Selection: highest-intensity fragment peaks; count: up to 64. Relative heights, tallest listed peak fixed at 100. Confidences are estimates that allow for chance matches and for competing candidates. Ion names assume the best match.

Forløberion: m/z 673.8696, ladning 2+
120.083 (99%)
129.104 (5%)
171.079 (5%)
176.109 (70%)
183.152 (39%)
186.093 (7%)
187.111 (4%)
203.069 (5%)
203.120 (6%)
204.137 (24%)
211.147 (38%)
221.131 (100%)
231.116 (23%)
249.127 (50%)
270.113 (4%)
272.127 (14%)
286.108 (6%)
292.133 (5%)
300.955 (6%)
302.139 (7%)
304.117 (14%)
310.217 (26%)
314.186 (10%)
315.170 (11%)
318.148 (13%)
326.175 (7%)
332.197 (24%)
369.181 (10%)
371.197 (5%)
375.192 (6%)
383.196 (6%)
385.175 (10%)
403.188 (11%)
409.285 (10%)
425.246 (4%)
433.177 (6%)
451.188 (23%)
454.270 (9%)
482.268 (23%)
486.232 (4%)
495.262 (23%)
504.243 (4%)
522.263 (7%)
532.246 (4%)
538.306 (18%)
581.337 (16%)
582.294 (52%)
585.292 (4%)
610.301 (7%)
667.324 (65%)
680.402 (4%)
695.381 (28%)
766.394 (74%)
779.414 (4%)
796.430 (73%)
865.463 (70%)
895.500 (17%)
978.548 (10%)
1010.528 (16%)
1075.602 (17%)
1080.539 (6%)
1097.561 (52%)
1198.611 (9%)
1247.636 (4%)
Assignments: 610.30 (y5), 667.32 (y6), 766.39 (y7), 865.46 (y8), 978.55 (y9), 1075.60 (y10), 538.31 (y10++), 272.13 (b3), 369.18 (b4), 482.27 (b5), 581.34 (b6), 680.40 (b7), 129.10 (a2), 454.27 (a5), 270.11 (GDP internal), 310.22 (PIV internal), 326.18 (DPI internal), 383.20 (GDPI internal), 409.29 (PIVV internal), 425.25 (DPIV internal)
Proposed peptide: VGDPIVVGNTYGR (probable, 90%)
Calculated monoisotopic mass: 1345.6990 Da | Precursor error: +19.0 ppm | Backbone bonds with an ion: 6 of 12 | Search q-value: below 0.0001
Looks chimeric with: FTSDVTLSYQGK/2 at m/z 673.34, with 204.14 (y2), 249.13 (b2), 332.20 (y3), 451.19 (b4), 495.26 (y4), 582.29 (y5), 695.38 (y6), 796.43 (y7), 895.50 (y8), 1010.53 (y9), 1097.56 (y10), 1198.61 (y11)

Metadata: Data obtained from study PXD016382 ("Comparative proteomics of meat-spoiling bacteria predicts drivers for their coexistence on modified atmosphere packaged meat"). Conditions of this sample: material: bacterial cells; medium: meat simulation medium; time: exponential growth phase. Digestion was done with trypsin. The instrument in this experiment was Q Exactive HF-X; ions were fragmented by HCD.